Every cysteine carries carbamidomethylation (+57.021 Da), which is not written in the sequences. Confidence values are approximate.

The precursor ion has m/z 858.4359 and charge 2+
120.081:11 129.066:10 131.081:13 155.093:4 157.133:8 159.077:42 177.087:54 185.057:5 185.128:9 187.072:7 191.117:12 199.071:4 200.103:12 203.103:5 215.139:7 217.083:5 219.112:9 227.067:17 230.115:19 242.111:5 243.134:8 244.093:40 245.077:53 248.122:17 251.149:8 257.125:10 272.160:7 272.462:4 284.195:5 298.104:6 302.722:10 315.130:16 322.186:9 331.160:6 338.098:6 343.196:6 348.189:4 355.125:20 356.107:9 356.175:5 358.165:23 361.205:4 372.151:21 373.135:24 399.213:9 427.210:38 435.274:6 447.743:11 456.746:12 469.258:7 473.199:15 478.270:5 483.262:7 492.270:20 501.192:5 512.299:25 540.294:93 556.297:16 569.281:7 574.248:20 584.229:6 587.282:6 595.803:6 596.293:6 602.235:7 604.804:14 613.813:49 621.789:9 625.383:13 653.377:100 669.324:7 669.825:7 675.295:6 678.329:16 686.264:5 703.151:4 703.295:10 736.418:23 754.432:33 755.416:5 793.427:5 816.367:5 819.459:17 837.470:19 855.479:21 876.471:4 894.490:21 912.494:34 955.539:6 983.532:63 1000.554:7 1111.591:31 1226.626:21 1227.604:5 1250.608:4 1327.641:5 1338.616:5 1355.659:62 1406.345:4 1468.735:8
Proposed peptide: AFAHLITTGAQDELASA
P(correct): 99%
Molecular formula: C75H118N20O26
Precursor mass error: +2.7 ppm
Intensity explained: 81%
Residues whose order the peaks leave open: A1-F2, A3-H4, S16-A17
What each peak is:
| m/z | ion |
|---|---|
| 653.377 | b6 |
| 540.294 | b5 |
| 983.532 | b10 |
| 1355.659 | b13 |
| 177.087 | y2 |
| 245.077 | int DE |
| 613.813 | b12^2 |
| 159.077 | y2-H2O |
| 244.093 | int QD |
| 427.210 | b4 |
| 912.494 | b9 |
| 754.432 | b7 |
| 1111.591 | b11 |
| 512.299 | a5 |
| 373.135 | int QDE |
| 736.418 | b7-H2O |
| 372.151 | int GAQD |
| 894.490 | b9-H2O |
| 855.479 | b8 |
| 1226.626 | b12 |
| 355.125 | int QDE-H2O |
| 492.270 | b10^2 |
| 837.470 | b8-H2O |
| 230.115 | y3-H2O |
| 248.122 | y3 |
| 227.067 | int DE-H2O |
| 556.297 | b11^2 |
| 315.130 | int AQD |
| 678.329 | b13^2 |
| 604.804 | b12-H2O^2 |
| 625.383 | a6 |
| 456.746 | b9^2 |
| 200.103 | int AQ |
| 191.117 | a2 |
| 447.743 | b9-H2O^2 |
| 120.081 | imm F |
| 257.125 | int GAQ |
| 129.066 | int GA |
| 185.128 | int LA |
| 399.213 | a4 |
| 219.112 | b2 |
| 322.186 | int AHL |
| 251.149 | int HL |
| 1468.735 | b14 |
| 157.133 | int LA-CO |
| 243.134 | int EL |
| 669.825 | b13-NH3^2 |
| 272.160 | int LAS |
| 669.324 | b13-H2O^2 |
| 215.139 | int IT |
| 483.262 | b10-H2O^2 |
| 469.258 | int FAHL |
| 331.160 | int TTGA |
| 955.539 | a10 |
| 435.274 | int AHLI |
| 343.196 | y4-H2O |
| 217.083 | int DE-CO |
| 356.175 | int FAH |
| 203.103 | int TT |
| 361.205 | y4 |

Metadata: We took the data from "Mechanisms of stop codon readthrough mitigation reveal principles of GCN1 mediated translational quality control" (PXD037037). Species in the dataset: Caenorhabditis elegans and Homo sapiens. The protease used was trypsin. Run on Q Exactive HF, fragmented with HCD.